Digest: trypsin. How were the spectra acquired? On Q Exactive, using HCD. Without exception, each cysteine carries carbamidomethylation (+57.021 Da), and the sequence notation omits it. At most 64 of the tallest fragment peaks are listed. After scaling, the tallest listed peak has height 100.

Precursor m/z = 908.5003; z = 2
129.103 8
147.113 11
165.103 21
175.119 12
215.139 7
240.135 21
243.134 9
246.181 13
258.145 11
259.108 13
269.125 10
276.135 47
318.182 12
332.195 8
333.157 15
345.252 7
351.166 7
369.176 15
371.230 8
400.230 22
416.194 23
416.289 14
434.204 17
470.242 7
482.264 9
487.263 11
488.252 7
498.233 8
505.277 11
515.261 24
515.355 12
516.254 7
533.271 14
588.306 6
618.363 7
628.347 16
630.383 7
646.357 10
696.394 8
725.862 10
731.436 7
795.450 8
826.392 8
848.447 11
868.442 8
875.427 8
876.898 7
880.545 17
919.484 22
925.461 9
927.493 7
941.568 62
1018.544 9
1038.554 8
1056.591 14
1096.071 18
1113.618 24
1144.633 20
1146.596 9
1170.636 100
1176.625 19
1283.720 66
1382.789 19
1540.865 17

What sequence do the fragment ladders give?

A precursor at m/z 908.5003 with charge 2+ means a neutral mass of 1814.986 Da.

y ladder, starting at 19.018 for water plus a proton, read from the C-terminus:
y1 147.113: +128.095 = K
y2 246.181: +99.068 = V
y3 345.252: +99.071 = V
y4 416.289: +71.037 = A
y5 515.355: +99.066 = V
y6 630.383: +115.028 = D
y7 731.436: +101.053 = T
y9 941.568: +210.132 = perhaps L/I + P (order unknown)
y10 1056.591: +115.023 = D
y11 1113.618: +57.027 = G
y12 1170.636: +57.018 = G
y13 1283.720: +113.084 = L/I
y14 1382.789: +99.069 = V
y16 1540.865: +158.076 = perhaps A + S, or G + T (order unknown)
Last y ion to whole peptide (MH+): 275.13 = perhaps F + Q, or K + M(+15.99) (order unknown)

b ions, from the N-terminus, starting at a proton (1.007):
b2 276.135: +275.128 = perhaps F + Q, or K + M(+15.99) (order unknown)
b3 333.157: +57.022 = G
b4 434.204: +101.047 = T
b5 533.271: +99.067 = V
b6 646.357: +113.086 = L/I
b ion 875.427: +229.070 = perhaps D + N (order unknown)

Putting the steps together: <275.128>GTVLGGD<210.132>TDVAVVK. This is not a full sequence. L is written for L/I.

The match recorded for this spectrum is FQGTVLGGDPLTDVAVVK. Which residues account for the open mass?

FQ weighs 275.127, for the gap of 275.128.
PL weighs 210.137, for the gap of 210.132.
Calculated mass 1814.978 Da; observed 1814.986 Da.

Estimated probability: 0.99
Labelled peaks:
y12: 1170.636
y13: 1283.720
y9: 941.568
b2: 276.135
y11: 1113.618
b5-H2O: 515.261
b4-H2O: 416.194
internal GTV-H2O: 240.135
y14: 1382.789
y16: 1540.865
b4: 434.204
b6-H2O: 628.347
b3: 333.157
b5: 533.271
y4: 416.289
y10: 1056.591
y2: 246.181
b2-NH3: 259.108
y5: 515.355
a5: 505.277
y1: 147.113
internal GTV: 258.145
b6: 646.357
b9: 875.427
internal GTVL: 371.230
y1-H2O: 129.103
y6: 630.383
y7: 731.436
a6: 618.363
internal LT: 215.139
y3: 345.252